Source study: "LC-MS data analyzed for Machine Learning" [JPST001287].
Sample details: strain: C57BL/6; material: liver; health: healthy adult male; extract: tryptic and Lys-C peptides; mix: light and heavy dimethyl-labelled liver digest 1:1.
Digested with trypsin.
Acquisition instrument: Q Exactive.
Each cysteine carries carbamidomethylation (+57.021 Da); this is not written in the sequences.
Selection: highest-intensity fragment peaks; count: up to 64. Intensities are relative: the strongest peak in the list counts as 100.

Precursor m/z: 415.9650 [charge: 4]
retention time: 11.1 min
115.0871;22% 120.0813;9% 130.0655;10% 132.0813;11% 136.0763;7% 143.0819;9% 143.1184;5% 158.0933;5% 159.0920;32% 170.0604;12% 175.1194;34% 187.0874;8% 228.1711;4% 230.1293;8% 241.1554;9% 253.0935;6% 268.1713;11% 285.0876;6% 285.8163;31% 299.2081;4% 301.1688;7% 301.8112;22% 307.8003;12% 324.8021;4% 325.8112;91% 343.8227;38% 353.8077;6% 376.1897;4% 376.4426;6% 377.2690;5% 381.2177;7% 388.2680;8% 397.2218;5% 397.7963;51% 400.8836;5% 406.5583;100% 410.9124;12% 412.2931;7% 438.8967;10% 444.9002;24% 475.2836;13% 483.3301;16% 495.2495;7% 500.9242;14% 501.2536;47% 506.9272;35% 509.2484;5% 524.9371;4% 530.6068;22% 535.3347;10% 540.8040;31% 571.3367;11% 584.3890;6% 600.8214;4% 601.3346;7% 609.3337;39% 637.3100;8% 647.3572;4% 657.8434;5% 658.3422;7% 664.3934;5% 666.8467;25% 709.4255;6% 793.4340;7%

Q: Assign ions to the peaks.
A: 406.5583 [y9³⁺], 609.3337 [y9²⁺], 506.9272 [y11³⁺], 175.1194 [y1], 159.0920 [imm(W)], 540.8040 [y8²⁺], 666.8467 [y10²⁺], 444.9002 [y10³⁺], 115.0871 [a2], 530.6068 [y12³⁺], 475.2836 [y7²⁺], 143.0819 [b2], 637.3100 [y5], 301.1688 [a3], 793.4340 [y6], 658.3422 [y10-H2O²⁺+i], 136.0763 [imm(Y)], 253.0935 [internal DH], 158.0933 [y1-NH3], 657.8434 [y10-H2O²⁺], 397.2218 [y6²⁺], 509.2484 [y4], 600.8214 [y9-NH3²⁺]

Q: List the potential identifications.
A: AAWDHMK[Dimethyl]K[Dimethyl]QNYGR, probable